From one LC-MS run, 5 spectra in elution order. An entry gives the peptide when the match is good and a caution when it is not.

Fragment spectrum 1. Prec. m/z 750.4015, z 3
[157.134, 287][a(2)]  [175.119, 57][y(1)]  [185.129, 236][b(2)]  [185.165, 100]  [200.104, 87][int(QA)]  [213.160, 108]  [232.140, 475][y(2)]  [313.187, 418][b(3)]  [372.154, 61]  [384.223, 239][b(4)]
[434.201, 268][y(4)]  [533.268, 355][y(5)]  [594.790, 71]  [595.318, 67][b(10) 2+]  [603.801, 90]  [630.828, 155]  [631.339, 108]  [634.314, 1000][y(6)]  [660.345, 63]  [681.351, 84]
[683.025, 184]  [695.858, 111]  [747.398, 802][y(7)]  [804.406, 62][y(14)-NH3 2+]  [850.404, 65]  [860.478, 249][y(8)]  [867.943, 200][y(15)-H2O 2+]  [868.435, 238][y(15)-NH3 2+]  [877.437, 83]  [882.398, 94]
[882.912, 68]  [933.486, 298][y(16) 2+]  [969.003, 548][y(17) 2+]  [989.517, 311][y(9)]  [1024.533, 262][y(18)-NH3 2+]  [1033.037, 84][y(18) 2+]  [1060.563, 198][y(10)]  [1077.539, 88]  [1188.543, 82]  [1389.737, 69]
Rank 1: ALQALQQEHK[+42.0106]AEIITVSDGR [very strong, 99%]
Elemental formula: C96H161N29O33 | Theoretical neutral mass: 2248.1812 Da | Bond coverage: 12 of 19

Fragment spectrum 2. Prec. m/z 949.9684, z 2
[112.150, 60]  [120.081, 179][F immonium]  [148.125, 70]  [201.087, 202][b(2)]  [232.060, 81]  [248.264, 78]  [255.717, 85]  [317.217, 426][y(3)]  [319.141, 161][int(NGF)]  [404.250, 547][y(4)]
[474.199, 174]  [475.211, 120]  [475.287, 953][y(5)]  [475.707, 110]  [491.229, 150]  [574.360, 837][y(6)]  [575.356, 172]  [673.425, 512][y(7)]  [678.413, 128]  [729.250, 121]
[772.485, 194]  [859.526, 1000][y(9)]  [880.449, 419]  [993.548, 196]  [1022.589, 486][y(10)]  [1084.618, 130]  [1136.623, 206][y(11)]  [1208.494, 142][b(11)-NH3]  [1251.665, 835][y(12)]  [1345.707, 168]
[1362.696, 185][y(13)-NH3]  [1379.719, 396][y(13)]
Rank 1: AENGFQDNYSVVVASGLK with an M+1 precursor [strong, 85%]
Elemental formula: C83H128N22O29 | Theoretical neutral mass: 1896.9218 Da | Bond coverage: 11 of 17

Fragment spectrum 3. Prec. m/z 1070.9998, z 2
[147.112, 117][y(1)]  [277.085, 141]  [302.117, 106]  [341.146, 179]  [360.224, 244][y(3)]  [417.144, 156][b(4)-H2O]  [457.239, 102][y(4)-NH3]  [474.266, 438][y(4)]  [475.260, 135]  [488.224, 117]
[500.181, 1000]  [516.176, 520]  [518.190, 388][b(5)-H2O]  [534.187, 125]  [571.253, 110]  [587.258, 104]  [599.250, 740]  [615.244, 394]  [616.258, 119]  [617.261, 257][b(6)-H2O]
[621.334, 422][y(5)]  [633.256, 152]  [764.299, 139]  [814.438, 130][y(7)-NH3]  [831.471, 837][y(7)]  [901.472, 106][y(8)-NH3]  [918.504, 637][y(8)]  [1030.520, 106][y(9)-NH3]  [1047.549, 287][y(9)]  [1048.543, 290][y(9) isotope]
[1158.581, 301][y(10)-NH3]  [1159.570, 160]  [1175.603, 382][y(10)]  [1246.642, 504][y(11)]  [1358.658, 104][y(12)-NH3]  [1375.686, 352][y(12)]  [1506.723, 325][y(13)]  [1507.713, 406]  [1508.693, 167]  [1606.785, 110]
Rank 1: Q[+0.9840]SSMTVMEAQESPLFNNVK [very strong, 99%]
Elemental formula: C90H145N23O33S2 | Theoretical neutral mass: 2139.9817 Da | Bond coverage: 11 of 18

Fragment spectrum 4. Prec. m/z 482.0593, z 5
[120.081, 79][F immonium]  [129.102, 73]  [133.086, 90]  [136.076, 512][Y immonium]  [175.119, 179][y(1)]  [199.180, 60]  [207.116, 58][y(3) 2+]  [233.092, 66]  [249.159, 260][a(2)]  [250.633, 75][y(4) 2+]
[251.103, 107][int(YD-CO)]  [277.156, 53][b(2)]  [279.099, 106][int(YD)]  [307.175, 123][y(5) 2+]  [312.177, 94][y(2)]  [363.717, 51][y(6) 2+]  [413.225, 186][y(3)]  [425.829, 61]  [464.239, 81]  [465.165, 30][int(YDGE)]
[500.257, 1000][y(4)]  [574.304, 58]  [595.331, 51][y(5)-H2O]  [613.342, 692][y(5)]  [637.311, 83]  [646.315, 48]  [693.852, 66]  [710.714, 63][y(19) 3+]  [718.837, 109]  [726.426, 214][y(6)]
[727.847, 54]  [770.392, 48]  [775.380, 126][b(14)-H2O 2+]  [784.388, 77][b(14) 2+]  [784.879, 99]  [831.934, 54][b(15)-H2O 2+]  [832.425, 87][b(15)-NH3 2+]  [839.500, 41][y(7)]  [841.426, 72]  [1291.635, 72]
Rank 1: IYDGEEKIKFDAGTLLLSTHR [strong, 90%]
Elemental formula: C108H172N28O34 | Theoretical neutral mass: 2405.2591 Da | Bond coverage: 8 of 20

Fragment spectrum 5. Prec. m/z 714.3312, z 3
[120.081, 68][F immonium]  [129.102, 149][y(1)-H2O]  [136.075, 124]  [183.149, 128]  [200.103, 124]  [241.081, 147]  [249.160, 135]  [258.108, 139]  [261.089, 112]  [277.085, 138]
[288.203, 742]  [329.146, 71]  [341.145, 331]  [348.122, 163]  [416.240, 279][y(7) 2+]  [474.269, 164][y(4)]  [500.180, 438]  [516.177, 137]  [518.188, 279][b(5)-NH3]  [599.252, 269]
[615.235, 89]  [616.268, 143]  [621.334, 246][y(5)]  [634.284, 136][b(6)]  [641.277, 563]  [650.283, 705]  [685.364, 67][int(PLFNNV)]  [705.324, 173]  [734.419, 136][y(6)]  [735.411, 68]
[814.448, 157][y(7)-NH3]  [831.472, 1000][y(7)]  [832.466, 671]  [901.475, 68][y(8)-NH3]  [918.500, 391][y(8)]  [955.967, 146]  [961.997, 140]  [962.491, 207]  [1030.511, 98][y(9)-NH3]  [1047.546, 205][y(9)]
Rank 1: QSSMTVMEAQ[+0.9840]ESPLFNNVK [moderate, 65%]; or QSSMTVMEAQESPLFNNVK with an M+1 precursor [very weak, 20%]
The 1 Da shift has two readings: isotope or deamidation.

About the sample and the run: Species of origin: Homo sapiens. The protein sample was treated with trypsin for digestion. Fragmentation was carried out by HCD.